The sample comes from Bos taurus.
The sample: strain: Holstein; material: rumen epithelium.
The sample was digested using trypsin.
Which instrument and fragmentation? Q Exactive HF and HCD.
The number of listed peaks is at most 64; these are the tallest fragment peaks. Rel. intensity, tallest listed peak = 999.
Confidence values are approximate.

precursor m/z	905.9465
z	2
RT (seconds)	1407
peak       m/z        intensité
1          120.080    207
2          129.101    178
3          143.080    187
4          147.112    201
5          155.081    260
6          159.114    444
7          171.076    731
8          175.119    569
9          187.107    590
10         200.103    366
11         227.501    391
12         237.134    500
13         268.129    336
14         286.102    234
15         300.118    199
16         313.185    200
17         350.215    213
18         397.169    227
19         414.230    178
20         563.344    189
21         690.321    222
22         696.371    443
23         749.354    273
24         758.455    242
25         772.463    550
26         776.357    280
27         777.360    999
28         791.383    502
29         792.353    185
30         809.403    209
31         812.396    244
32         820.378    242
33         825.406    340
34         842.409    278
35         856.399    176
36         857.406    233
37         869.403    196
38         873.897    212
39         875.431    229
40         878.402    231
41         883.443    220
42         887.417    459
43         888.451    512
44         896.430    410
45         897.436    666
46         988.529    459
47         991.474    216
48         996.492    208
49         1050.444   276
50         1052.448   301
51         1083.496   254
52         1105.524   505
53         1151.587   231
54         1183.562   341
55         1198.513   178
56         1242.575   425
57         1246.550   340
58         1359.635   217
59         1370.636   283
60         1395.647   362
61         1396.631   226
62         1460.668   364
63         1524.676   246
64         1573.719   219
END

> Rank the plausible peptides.
AQLQQHNLEMVGESAR, 0.99

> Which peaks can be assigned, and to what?
prec-NH3^2 at 897.436, y1 at 175.119, y10 at 1105.524, y11 at 1242.575, b2 at 200.103, b13-H2O at 1460.668, y12 at 1370.636, y7 at 749.354, y8 at 878.402, y9 at 991.474, b3 at 313.185

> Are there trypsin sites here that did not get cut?
Zero missed sites.